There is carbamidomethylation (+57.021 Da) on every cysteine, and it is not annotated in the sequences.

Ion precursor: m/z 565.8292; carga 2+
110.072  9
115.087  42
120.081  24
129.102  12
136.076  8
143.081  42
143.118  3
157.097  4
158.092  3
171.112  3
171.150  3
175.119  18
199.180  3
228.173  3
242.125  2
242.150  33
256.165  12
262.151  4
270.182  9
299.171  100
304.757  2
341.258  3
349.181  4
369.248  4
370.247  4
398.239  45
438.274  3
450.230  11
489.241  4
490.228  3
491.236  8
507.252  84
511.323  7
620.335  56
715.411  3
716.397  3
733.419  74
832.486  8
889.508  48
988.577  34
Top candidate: (carb)-VVGVLLGTSSR (0.90)
Elemental formula: C48H87N15O16
Matched intensity: 91%
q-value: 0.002
Observed mass: 1129.644 Da
Annotation: y1 175.119, y2 262.151, y3 349.181, y4 450.230, y5 507.252, y6 620.335, y7 733.419, y8 832.486, y9 889.508, y10 988.577, b1 143.081, b2 242.150, b3 299.171, b4 398.239, b5 511.323, y1-NH3 158.092, y5-H2O 489.241, y5-NH3 490.228, y7-H2O 715.411, y7-NH3 716.397, a1 115.087, a4 370.247, internal-VG-CO 129.102, internal-LG-CO 143.118, internal-VG 157.097, internal-LG 171.112, internal-VGV 256.165, internal-GVL 270.182, internal-VGVL 369.248

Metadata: The enzyme used for digestion was trypsin. Instrument of acquisition: Q Exactive.